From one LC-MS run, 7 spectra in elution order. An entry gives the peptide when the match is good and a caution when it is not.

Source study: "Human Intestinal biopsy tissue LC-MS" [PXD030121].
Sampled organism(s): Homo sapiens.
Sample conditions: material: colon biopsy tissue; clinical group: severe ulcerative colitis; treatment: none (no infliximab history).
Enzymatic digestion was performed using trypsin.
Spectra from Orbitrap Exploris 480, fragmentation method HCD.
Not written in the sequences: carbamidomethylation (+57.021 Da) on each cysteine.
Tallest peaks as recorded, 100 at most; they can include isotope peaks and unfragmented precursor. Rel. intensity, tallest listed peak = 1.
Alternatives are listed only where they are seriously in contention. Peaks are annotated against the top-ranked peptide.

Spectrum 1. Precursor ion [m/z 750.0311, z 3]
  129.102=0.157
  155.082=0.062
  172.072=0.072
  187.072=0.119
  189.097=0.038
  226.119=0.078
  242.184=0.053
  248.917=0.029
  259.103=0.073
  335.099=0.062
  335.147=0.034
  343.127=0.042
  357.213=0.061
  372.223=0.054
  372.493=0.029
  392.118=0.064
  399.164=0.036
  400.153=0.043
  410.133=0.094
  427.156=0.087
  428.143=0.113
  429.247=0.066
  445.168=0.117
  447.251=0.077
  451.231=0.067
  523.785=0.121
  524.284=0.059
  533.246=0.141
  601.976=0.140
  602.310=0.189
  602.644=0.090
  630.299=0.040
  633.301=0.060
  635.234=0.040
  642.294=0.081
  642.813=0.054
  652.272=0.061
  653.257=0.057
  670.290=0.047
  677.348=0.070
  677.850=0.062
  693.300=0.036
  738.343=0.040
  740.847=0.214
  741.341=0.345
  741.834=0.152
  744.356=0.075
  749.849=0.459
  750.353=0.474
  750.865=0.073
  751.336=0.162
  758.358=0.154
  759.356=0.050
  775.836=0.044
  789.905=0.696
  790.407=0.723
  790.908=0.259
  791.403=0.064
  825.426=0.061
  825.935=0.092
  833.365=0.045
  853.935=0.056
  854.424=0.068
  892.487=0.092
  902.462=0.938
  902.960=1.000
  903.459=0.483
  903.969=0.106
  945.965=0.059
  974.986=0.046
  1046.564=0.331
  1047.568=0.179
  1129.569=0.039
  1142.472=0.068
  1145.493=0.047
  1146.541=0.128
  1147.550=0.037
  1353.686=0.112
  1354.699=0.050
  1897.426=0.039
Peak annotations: 372.22 [y4], 429.25 [y5 +G], 892.49 [y10], 1046.56 [y12 +PG], 523.79 [y12^2], 1353.69 [y15 +P(ox)GH], 677.35 [y15^2], 789.91 [y18^2 +PGA], 825.43 [y19^2 +A], 853.94 [y20^2 +G], 902.46 [y21^2 +P], 945.97 [y22^2 +S], 187.07 [b2 +GE], 445.17 [b5 +NGS], 670.29 [b8 +PGA], 129.10 [y1-H2O], 427.16 [b5-H2O], 428.14 [b5-NH3], 652.27 [b8-H2O], 653.26 [b8-NH3], 744.36 [parent-NH3^3], 155.08 [int. PG], 172.07 [int. NG], 226.12 [int. PGA], 259.10 [int. NGS], 451.23 [int. PGAPGA], 533.25 [int. PGAP(ox)GH], 524.28 [y12^2 isotope], 677.85 [y15^2 isotope], 790.41 [y18^2 isotope], 790.91 [y18^2 2nd isotope], 791.40 [y18^2 3rd isotope], 825.94 [y19^2 isotope], 902.96 [y21^2 isotope], 903.46 [y21^2 2nd isotope], 903.97 [y21^2 3rd isotope], 1047.57 [y12 isotope], 1354.70 [y15 isotope]
Rank 1: GENGSPGAPGAP(ox)GHPGPP(ox)GPVGPAGK, probability 0.35

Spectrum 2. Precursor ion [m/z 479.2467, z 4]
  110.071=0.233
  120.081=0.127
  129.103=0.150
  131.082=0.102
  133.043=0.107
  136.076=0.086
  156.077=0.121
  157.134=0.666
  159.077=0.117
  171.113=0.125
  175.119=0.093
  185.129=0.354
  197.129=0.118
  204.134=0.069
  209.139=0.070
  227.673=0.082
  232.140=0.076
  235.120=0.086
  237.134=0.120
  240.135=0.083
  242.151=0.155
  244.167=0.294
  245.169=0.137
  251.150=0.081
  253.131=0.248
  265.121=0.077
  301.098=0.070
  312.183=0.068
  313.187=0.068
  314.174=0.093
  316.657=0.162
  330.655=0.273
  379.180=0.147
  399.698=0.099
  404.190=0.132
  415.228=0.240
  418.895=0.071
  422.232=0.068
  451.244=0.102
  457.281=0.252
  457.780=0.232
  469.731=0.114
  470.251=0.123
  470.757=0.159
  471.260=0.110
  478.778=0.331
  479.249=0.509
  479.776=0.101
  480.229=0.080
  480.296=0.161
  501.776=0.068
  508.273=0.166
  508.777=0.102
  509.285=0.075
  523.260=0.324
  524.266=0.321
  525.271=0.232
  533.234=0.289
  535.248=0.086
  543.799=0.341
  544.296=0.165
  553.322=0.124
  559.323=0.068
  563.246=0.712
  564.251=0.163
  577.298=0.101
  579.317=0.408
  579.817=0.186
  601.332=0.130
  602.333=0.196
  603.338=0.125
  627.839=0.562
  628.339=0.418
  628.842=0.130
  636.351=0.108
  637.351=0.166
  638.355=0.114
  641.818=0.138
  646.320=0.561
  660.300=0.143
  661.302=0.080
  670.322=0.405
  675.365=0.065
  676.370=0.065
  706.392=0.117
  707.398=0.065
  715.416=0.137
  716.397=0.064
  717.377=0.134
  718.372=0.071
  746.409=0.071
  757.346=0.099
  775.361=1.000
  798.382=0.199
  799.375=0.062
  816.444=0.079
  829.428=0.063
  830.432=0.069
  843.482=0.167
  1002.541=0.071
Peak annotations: 156.08 [y1 +H], 253.13 [y2 +P], 509.29 [y4 +QK], 717.38 [y6 +AH], 816.44 [y7 +V], 508.27 [y9^2 +AQ], 543.80 [y10^2 +A], 579.32 [y11^2 +A], 627.84 [y12^2 +P], 418.90 [y12^3], 451.24 [y13^3 +P], 563.25 [b5], 660.30 [b6 +P], 330.66 [b6^2], 757.35 [b7 +P], 379.18 [b7^2], 235.12 [y2-H2O], 535.25 [a5], 479.25 [parent^4], 240.14 [int. PAA], 110.07 [immonium H], 120.08 [immonium F], 508.78 [y9^2 isotope], 544.30 [y10^2 isotope], 564.25 [b5 isotope], 579.82 [y11^2 isotope], 628.34 [y12^2 isotope], 628.84 [y12^2 2nd isotope], 661.30 [b6 isotope]
Rank 1: GDKDFPPAAAQVAHQKPH, probability 0.99
Precursor error: +1.7 ppm
Explained intensity: 34%
Backbone bonds with an ion: 10 of 17

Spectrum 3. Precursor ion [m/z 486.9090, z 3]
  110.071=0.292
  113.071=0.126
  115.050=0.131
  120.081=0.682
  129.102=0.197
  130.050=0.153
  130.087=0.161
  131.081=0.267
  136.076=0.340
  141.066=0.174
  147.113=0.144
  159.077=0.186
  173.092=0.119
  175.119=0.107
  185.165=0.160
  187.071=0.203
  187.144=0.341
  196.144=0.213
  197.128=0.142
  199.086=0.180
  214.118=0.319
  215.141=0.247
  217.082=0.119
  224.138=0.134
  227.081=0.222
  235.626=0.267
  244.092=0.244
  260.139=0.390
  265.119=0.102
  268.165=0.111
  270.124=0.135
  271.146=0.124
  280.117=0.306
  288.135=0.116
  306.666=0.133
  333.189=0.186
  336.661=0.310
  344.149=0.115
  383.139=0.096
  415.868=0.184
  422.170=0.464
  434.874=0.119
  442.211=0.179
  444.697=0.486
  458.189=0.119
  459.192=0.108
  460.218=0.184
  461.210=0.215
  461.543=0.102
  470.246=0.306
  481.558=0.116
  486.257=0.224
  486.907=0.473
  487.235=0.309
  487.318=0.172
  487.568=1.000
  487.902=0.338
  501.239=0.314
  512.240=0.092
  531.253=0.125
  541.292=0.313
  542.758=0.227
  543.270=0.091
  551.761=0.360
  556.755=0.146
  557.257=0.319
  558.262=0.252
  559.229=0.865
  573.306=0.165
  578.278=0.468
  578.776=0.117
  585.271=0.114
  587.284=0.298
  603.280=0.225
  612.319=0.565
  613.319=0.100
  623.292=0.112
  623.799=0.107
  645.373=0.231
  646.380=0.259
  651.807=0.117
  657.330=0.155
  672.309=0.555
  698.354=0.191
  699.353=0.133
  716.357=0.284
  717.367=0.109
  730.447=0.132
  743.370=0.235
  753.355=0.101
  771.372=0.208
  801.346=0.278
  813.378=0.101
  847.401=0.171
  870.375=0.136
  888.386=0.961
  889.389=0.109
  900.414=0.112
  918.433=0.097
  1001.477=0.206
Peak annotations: 175.12 [y1 +R], 333.19 [y3 +AS], 470.25 [y4 +H], 235.63 [y4^2], 541.29 [y5 +A], 271.15 [y5^2], 612.32 [y6 +A], 306.67 [y6^2], 743.37 [y7 +M], 603.28 [b5], 716.36 [b6 +L], 847.40 [b7 +M], 918.43 [b8 +A], 657.33 [y12-NH3^2], 224.14 [b2-H2O], 585.27 [b5-H2O], 698.35 [b6-H2O], 900.41 [b8-H2O], 486.91 [parent^3], 110.07 [immonium H], 136.08 [immonium Y], 613.32 [y6 isotope], 699.35 [b6-H2O isotope]
Rank 1: QLYE(-h2o)SLMAAHASR, probability 0.70; or QLYES(-h2o)LMAAHASR, probability 0.15

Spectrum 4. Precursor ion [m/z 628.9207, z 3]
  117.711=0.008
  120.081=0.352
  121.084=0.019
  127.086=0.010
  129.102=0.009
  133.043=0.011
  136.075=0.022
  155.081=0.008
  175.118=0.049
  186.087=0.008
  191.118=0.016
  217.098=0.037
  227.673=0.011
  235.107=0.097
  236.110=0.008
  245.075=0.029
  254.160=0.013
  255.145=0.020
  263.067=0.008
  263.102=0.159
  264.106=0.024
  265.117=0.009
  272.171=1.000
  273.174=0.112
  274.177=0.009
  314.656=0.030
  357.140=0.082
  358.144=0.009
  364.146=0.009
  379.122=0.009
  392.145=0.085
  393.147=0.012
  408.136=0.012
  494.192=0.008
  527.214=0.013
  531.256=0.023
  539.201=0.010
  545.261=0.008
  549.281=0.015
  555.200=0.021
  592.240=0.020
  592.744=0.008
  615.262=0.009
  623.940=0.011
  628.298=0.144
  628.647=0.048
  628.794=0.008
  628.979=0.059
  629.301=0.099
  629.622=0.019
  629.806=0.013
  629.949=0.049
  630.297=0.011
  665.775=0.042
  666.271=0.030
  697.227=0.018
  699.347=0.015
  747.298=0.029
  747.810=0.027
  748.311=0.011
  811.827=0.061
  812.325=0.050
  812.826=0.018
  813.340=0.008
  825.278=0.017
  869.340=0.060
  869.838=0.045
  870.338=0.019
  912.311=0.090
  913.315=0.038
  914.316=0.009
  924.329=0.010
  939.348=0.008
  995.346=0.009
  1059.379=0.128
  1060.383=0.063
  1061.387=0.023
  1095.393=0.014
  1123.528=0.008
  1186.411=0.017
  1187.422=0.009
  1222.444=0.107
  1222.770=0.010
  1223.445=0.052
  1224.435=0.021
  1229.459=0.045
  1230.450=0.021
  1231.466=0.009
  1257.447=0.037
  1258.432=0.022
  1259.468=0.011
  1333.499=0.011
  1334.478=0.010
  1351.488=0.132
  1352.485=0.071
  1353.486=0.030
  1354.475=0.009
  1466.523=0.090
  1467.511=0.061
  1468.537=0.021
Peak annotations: no ion series assigned
Rank 1: no peptide assigned

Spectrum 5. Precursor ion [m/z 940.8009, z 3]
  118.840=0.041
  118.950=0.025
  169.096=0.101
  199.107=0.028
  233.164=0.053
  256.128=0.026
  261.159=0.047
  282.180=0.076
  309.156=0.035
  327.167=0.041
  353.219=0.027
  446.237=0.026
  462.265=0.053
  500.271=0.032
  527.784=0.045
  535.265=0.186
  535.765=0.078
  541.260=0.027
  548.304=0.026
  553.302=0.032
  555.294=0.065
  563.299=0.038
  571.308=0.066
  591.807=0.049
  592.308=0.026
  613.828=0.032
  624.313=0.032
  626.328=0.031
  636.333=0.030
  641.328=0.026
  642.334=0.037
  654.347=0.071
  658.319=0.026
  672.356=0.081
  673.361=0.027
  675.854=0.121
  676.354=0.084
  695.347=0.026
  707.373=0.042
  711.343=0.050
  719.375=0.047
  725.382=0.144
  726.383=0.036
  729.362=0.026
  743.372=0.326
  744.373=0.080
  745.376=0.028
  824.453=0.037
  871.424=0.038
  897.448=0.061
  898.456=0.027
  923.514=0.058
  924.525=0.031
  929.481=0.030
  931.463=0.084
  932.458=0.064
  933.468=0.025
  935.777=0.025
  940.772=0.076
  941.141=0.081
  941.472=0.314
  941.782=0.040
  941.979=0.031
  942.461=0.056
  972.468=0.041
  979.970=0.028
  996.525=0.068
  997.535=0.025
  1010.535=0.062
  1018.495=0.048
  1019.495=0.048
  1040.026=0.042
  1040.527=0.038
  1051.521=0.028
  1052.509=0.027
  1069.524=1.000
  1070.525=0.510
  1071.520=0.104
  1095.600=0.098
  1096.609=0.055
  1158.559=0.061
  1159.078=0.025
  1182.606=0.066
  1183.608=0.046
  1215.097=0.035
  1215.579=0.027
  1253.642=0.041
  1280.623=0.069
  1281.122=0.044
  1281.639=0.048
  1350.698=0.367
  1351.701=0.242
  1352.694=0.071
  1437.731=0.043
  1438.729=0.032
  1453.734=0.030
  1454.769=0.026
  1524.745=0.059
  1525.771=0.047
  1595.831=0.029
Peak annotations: 719.38 [y6], 931.46 [y8 +PD], 1018.50 [y9 +S], 1158.56 [y20^2], 1215.10 [y21^2 +L], 1280.62 [y22^2 +M], 261.16 [b2 +FI], 1051.52 [b18^2], 658.32 [b11-NH3^2], 233.16 [a2], 932.46 [y8 isotope], 933.47 [y8 2nd isotope], 1019.50 [y9 isotope], 1281.12 [y22^2 isotope]
Rank 1: FIMLN(deam)LMHETTDKNLSPDGQYVPR, probability 0.25; or FIMLNLMHETTDKN(deam)LSPDGQYVPR, probability 0.05

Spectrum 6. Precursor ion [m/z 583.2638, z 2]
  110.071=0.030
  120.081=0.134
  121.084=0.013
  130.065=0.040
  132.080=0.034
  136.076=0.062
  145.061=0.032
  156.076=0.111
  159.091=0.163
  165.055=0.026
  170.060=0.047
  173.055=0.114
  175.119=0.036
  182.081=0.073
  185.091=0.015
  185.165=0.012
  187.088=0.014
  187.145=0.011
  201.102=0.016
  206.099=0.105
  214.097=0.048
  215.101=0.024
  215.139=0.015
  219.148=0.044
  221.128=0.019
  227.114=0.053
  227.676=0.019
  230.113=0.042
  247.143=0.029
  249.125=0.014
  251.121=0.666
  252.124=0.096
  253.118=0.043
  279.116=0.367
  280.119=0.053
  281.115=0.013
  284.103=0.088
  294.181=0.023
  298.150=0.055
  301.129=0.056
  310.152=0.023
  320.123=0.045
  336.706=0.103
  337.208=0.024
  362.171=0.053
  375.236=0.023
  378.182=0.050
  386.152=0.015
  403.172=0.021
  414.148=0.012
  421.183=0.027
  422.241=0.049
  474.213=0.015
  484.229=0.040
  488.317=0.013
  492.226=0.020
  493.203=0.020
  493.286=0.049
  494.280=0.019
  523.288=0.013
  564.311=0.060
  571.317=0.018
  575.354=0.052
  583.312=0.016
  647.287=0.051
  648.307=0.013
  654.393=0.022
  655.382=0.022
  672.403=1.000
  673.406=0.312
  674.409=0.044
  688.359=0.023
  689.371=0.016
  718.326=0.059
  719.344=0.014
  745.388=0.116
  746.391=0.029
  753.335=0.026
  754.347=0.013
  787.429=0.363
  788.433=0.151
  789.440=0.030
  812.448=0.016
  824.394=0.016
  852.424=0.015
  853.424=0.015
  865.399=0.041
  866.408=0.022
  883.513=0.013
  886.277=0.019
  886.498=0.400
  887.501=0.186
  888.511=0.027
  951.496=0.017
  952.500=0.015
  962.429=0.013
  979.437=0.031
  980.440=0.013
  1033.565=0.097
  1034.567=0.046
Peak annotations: 156.08 [y1 +H], 227.11 [y2 +A], 298.15 [y3 +A], 484.23 [y4 +W], 647.29 [y5 +Y], 718.33 [y6 +A], 865.40 [y7 +F], 979.44 [y8 +N], 301.13 [b2 +WN], 284.10 [b2-NH3], 110.07 [immonium H], 120.08 [immonium F], 136.08 [immonium Y], 159.09 [immonium W], 121.08 [immonium F isotope], 866.41 [y7 isotope], 980.44 [y8 isotope]
Rank 1: WNFAYWAAH, probability 0.98
Precursor error: -0.9 ppm
Explained intensity: 15%
Backbone bonds with an ion: 8 of 8

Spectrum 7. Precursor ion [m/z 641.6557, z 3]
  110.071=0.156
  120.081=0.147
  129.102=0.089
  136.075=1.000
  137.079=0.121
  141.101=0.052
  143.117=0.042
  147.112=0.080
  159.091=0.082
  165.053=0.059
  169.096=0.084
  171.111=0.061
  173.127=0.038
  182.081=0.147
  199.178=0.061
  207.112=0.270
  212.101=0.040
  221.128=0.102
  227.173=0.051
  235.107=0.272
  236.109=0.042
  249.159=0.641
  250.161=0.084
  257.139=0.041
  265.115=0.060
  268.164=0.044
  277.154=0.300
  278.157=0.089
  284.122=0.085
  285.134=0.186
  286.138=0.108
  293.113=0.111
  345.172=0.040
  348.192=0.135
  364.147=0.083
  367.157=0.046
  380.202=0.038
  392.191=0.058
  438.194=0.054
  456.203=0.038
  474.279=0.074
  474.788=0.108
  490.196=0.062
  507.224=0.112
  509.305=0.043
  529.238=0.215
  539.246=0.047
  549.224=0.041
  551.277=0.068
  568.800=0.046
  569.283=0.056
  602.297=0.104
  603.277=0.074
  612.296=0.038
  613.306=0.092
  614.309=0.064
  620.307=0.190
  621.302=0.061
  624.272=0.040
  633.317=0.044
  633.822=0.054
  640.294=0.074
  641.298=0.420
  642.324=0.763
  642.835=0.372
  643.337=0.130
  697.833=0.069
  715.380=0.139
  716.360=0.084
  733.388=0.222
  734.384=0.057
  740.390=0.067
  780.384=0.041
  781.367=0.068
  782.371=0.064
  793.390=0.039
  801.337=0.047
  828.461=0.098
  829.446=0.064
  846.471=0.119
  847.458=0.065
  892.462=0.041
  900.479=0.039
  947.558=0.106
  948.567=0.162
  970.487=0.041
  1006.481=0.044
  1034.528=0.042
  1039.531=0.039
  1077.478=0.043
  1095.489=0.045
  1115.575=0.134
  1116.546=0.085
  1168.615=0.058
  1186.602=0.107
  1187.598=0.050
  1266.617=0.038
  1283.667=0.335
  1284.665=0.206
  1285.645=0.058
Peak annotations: no ion series assigned
Rank 1: none found